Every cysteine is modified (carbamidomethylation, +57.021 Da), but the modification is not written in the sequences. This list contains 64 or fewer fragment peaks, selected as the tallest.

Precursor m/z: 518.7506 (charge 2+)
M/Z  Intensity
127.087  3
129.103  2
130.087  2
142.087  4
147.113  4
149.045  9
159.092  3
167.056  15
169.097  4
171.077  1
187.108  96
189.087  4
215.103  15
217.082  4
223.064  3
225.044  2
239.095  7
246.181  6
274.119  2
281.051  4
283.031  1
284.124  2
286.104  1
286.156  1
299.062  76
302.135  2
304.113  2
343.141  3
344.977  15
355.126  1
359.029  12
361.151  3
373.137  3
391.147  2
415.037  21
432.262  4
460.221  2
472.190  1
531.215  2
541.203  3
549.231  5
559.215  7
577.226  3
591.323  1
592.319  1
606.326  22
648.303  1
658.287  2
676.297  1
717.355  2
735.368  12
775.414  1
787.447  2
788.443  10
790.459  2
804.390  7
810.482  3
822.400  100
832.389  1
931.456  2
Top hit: DVSESSWVK, probability 99%
Chemical formula: C45H69N11O17
Monoisotopic mass: 1035.4873 Da
Precursor error: -0.6 ppm
Share of listed intensity explained: 57%
Bonds covered: 6 of 8
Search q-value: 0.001
Observed mass: 1035.487 Da
Residues the ladder does not order: D1-V2
Identified fragments: 129.10: y1-H2O+, 130.09: y1-NH3+, 147.11: y1+, 159.09: imm(W), 187.11: a2+, 189.09: int(SE-CO), 215.10: b2+, 217.08: int(SE), 246.18: y2+, 274.12: int(SW), 284.12: b3-H2O+, 286.10: int(SES-H2O), 286.16: int(WV), 302.14: b3+, 304.11: int(SES), 343.14: int(SSW-H2O), 361.15: int(SSW), 391.15: int(SESS), 432.26: y3+, 460.22: int(SSWV), 606.33: y5+, 717.36: y6-H2O+, 735.37: y6+, 804.39: y7-H2O+, 822.40: y7+

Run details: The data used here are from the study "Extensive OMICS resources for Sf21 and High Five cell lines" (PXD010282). Species listed for the study: Spodoptera frugiperda and Trichoplusia ni. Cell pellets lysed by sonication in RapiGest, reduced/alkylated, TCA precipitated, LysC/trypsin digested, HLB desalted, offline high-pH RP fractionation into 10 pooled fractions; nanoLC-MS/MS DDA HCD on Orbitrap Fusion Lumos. The digestion used trypsin. Fragments with a clear isotope pattern were recalculated as singly charged ions.